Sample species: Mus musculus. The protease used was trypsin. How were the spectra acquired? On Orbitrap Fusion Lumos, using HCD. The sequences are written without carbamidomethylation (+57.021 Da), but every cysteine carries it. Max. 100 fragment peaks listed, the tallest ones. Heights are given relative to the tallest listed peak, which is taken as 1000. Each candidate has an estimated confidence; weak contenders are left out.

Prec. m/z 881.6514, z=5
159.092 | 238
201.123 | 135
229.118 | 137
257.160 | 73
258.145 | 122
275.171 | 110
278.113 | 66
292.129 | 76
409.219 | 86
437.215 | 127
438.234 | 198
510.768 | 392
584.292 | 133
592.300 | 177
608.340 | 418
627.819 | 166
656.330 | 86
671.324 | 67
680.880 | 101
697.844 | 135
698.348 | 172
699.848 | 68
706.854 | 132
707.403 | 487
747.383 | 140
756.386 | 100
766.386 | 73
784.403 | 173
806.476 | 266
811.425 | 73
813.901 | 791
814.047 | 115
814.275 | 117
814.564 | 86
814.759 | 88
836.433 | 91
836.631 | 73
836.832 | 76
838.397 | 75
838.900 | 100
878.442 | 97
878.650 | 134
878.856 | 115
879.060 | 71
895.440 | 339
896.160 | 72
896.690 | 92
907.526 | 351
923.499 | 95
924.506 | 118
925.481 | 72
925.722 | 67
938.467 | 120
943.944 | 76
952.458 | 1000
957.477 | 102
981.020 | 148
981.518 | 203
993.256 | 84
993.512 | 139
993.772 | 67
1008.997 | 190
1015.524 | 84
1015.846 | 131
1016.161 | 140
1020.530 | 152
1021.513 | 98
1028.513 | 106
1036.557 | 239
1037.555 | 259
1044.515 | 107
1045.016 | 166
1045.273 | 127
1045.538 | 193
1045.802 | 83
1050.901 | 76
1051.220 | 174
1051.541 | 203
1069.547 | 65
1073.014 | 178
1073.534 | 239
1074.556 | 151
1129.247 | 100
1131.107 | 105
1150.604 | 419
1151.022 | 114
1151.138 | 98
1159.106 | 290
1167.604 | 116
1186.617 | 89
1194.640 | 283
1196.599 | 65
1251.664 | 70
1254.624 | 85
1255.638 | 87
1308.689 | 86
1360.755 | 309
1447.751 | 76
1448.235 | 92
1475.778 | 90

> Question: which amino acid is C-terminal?
Residue: lysine (K).

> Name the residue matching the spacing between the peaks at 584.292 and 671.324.
The residue matching the gap of 87.032 is serine (S), residue mass 87.032.

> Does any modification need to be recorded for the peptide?
No.

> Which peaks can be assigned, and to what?
275.171 y2
438.234 y3
608.340 y5
707.403 y6
806.476 y7
907.526 y8
1036.557 y9
1150.604 y10
1360.755 y12
680.880 y12(2+)
1475.778 y13
923.499 y16(2+)
981.020 y17(2+)
1037.555 y18(2+)
1159.106 y20(2+)
1194.640 y21(2+)
1074.556 y29(3+)
229.118 b2
437.215 b4
584.292 b5
671.324 b6
784.403 b7
1020.530 b9
510.768 b9(2+)
592.300 b10(2+)
1254.624 b11
627.819 b11(2+)
656.330 b12(2+)
706.854 b13(2+)
756.386 b14(2+)
813.901 b15(2+)
895.440 b16(2+)
952.458 b17(2+)
1008.997 b18(2+)
1044.515 b19(2+)
1073.014 b20(2+)
257.160 y2-H2O
258.145 y2-NH3
766.386 b7-H2O
697.844 b13-H2O(2+)
747.383 b14-H2O(2+)
943.944 b17-NH3(2+)
201.123 a2
409.219 a4
278.113 internal YN
292.129 internal YQ
159.092 imm(W)
698.348 b13-H2O(2+) isotope
981.518 y17(2+) isotope
1045.016 b19(2+) isotope

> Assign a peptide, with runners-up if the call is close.
VEAHFSLVHYAGTVDYNIAGWLDKNKDPLNETVVGLYQK - almost certain

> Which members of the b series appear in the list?
b2, b4, b5, b6, b7, b9, b10, b11, b12, b13, b14, b15, b16, b17, b18, b19 and b20.